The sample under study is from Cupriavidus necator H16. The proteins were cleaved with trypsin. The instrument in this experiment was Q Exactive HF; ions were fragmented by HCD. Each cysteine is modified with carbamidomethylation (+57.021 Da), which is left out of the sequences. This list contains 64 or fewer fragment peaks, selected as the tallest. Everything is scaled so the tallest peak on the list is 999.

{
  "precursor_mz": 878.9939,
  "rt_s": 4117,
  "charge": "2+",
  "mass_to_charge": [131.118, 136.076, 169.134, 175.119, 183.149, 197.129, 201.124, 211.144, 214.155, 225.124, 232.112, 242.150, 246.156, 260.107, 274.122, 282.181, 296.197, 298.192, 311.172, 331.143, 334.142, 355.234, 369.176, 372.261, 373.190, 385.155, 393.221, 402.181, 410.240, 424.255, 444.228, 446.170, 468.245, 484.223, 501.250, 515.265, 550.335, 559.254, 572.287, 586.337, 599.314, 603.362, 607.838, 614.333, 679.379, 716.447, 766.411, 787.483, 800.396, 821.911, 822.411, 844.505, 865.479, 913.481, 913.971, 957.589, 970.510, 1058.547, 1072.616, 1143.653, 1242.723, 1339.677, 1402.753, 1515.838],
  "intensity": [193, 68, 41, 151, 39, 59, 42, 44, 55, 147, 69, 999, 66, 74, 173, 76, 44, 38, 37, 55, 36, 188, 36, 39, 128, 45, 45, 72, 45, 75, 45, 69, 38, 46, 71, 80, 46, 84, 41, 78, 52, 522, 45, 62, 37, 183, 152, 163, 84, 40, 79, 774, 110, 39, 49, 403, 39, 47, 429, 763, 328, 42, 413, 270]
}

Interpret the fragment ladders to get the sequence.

Precursor (2+) at m/z 878.9939: neutral mass 1755.973 Da.

Reading from the C-terminal end, the y series starts at water plus a proton (19.018):
y1 175.119: +156.101 = R
y2 246.156: +71.037 = A
y3 393.221: +147.065 = F
y5 603.362: +210.141 = perhaps L/I + P (order unknown)
y6 716.447: +113.085 = L/I
y7 787.483: +71.036 = A
y8 844.505: +57.022 = G
y9 957.589: +113.084 = L/I
y10 1072.616: +115.027 = D
y11 1143.653: +71.037 = A
y12 1242.723: +99.070 = V
y13 1402.753: +160.030 = C(+57.02)
y14 1515.838: +113.085 = L/I
From the last y ion to the intact peptide (MH+): 241.14 = perhaps L/I + Q (order unknown)

b ladder, read from the N-terminal end, beginning with a proton (1.007):
b2 242.150: +241.143 = perhaps L/I + Q (order unknown)
b3 355.234: +113.084 = L/I
b4 515.265: +160.031 = C(+57.02)
b5 614.333: +99.068 = V
b? 800.396: +186.063 = perhaps W, or A + D, or E + G (order unknown)
b? 913.481: +113.085 = L/I
b? 970.510: +57.029 = G

These singly charged ions give only part of the sequence: [241.143]LCVADLGAL[210.141]FAR. L stands for leucine or isoleucine, which have the same mass.

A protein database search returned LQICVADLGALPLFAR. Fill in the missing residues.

LQ weighs 241.143, for the gap of 241.143.
PL weighs 210.137, for the gap of 210.141.
Its calculated mass is 1755.971 Da, and the precursor gives 1755.973.

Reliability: confident, 99%
Fragment matches: {"242.15": "b2", "844.51": "y8", "1143.65": "y11", "603.36": "y5", "1072.62": "y10", "1402.75": "y13", "957.59": "y9", "1242.72": "y12", "1515.84": "y14", "355.23": "b3", "716.45": "y6", "274.12": "internal IC", "787.48": "y7", "175.12": "y1", "225.12": "b2-NH3", "373.19": "internal ICV", "800.40": "b7", "515.27": "b4", "586.34": "y5-NH3", "282.18": "internal ALP", "260.11": "internal CV", "402.18": "internal QIC", "501.25": "internal QICV", "446.17": "internal CVAD", "232.11": "internal CV-CO", "246.16": "y2", "614.33": "b5", "331.14": "internal CVA", "214.16": "a2", "444.23": "internal ICVA", "393.22": "y3", "211.14": "internal LP", "183.15": "internal LP-CO", "970.51": "b9", "913.48": "b8"}